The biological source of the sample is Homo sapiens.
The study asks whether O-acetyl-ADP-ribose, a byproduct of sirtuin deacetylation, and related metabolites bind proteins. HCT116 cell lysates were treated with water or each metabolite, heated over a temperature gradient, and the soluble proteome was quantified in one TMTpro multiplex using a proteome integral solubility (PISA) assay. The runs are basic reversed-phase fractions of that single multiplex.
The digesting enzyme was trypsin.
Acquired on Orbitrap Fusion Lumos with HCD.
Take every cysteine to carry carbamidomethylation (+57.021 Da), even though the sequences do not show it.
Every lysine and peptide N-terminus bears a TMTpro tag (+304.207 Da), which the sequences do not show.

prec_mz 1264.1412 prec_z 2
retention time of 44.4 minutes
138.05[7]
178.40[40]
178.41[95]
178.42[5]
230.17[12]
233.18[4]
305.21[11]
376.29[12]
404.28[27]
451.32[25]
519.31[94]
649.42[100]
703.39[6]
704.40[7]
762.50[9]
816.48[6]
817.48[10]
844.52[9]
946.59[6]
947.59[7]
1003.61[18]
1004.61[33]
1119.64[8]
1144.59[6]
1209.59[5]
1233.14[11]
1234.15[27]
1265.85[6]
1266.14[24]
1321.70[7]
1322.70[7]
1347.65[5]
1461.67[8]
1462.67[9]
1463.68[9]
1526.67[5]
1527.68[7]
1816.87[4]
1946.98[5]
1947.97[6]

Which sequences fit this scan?
VDPSLM[Oxidation]EDSDDGPSLPTK (confidence 99%)

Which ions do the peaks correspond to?
451.32,y(1)
649.42,y(3)
762.50,y(4)
946.59,y(6)
1003.61,y(7)
404.28,b(1)
519.31,b(2)
703.39,b(4)
816.48,b(5)
376.29,a(1)
305.21,cleaved tag
947.59,y(6) M+1

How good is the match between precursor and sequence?
m/z (calc) = 1264.1401; error = +0.9 ppm.

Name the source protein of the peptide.
Protein RER1 (RER1, O15258), residues 87 to 104.

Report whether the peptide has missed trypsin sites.
None.